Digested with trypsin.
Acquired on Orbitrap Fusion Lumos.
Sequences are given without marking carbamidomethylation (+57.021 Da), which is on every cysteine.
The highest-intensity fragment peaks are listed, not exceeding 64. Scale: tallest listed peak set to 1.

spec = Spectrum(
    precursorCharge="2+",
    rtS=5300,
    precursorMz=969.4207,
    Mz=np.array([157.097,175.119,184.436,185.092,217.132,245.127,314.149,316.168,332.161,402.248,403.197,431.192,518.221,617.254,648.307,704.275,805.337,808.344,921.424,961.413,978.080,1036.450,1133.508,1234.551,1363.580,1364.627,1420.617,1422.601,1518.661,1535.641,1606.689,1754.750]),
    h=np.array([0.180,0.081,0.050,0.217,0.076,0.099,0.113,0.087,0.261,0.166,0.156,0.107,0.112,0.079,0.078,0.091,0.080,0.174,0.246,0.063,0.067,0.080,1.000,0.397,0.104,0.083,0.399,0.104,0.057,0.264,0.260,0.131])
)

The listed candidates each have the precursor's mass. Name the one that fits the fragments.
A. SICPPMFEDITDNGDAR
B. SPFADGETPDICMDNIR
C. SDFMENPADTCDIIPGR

Candidate B, SPFADGETPDICMDNIR. b and y ion matches: 1 for A, 18 for B and 1 for C.

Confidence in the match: 0.99
Ion assignments: 157.097 is a2; 175.119 is y1; 185.092 is b2; 217.132 is internal PF-CO; 245.127 is internal PF; 314.149 is b3-H2O; 332.161 is b3; 402.248 is y3; 403.197 is b4; 431.192 is internal PFAD; 518.221 is b5; 617.254 is internal PFADGE; 648.307 is y5; 704.275 is b7; 805.337 is b8; 808.344 is y6; 921.424 is y7; 1036.450 is y8; 1133.508 is y9; 1234.551 is y10; 1363.580 is y11; 1420.617 is y12; 1535.641 is y13; 1606.689 is y14